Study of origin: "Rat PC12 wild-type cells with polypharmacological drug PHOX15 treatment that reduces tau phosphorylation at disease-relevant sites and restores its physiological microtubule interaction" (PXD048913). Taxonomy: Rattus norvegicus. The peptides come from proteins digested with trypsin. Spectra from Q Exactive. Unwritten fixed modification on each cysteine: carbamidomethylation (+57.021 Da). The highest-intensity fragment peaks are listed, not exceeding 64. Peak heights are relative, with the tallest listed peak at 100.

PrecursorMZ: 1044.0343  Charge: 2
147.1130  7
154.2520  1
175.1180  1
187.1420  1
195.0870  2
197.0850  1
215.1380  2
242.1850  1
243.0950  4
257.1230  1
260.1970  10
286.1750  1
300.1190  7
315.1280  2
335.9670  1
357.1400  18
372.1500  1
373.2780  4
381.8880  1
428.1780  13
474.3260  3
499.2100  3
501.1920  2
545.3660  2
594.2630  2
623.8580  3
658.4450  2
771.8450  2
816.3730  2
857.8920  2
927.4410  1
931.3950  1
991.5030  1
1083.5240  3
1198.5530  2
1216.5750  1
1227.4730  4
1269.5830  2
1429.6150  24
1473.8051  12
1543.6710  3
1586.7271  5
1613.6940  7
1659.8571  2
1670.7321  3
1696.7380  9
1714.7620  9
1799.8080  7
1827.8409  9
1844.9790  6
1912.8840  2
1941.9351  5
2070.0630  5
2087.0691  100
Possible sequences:
- (ac)-AEGGAADLDTQRSDIATLLK (confidence 0.99)
Modifications: acetylation on the N-terminus
Formula: C87H147N25O34
Error: -0.1 ppm
Intensity explained: 49%
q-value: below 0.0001
Source protein: Ubiquitin carboxyl-terminal hydrolase 15 (Usp15, Q9R085)
Protein positions: 2-21
Species: Rattus norvegicus
Neutral mass: 2086.054 Da
Order not fixed by the main ion series: A1-E2, L8-D14
Fragment matches: 1429.62 is b14; 357.14 is b4; 428.18 is b5; 1473.81 is y13; 260.20 is y2; 1827.84 is b18; 1696.74 is b17-H2O; 1714.76 is b17; 147.11 is y1; 300.12 is b3; 1844.98 is y18; 373.28 is y3; 243.10 is b2; 474.33 is y4; 499.21 is b6; 315.13 is internal-EGGA; 771.85 is b15++; 658.45 is y6; 1659.86 is y15; 545.37 is y5; 857.89 is b17++; 215.14 is internal-TL; 187.14 is internal-TL-CO; 286.18 is internal-IAT; 257.12 is internal-GGAA; 242.19 is y2-H2O